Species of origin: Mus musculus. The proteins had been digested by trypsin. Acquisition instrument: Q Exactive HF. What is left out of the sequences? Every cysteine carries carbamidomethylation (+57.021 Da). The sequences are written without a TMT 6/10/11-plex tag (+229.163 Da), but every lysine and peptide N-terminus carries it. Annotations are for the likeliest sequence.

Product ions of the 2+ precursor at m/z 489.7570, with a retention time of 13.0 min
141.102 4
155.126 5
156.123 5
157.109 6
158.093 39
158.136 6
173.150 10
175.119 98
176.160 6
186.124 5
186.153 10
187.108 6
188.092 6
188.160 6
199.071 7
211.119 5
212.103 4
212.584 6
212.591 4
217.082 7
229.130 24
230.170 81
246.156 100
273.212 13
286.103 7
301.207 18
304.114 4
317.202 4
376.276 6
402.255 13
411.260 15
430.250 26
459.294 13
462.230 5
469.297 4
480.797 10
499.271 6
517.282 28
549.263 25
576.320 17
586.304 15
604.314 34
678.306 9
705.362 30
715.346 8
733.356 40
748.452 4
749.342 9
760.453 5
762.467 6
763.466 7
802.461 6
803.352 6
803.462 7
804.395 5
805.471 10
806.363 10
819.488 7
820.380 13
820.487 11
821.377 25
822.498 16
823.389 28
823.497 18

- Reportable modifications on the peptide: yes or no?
  None.

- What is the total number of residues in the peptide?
  7 amino acid residues.

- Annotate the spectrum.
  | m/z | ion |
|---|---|
| 175.119 | y(1) |
| 246.156 | y(2) |
| 462.230 | y(4) |
| 549.263 | y(5) |
| 678.306 | y(6) |
| 301.207 | b(1) |
| 430.250 | b(2) |
| 517.282 | b(3) |
| 604.314 | b(4) |
| 733.356 | b(5) |
| 804.395 | b(6) |
| 157.109 | y(1)-H2O |
| 158.093 | y(1)-NH3 |
| 229.130 | y(2)-NH3 |
| 499.271 | b(3)-H2O |
| 586.304 | b(4)-H2O |
| 715.346 | b(5)-H2O |
| 273.212 | a(1) |
| 402.255 | a(2) |
| 576.320 | a(4) |
| 705.362 | a(5) |
| 199.071 | int(ES-H2O) |
| 217.082 | int(ES) |
| 286.103 | int(ESS-H2O) |
| 304.114 | int(ESS) |
| 230.170 | whole tag |

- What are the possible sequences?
  - AESSEAR [secure, 99%]

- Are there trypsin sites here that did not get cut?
  No missed sites.

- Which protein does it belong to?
  26S proteasome non-ATPase regulatory subunit 9 (Psmd9, Q9CR00), residues 10 to 16.

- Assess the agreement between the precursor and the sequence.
  The error is +1.4 ppm relative to the theoretical m/z of 489.7563.

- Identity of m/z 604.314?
  The peak at m/z 604.314 comes from b(4), that is, the first 4 residues (AESS), charge 1+.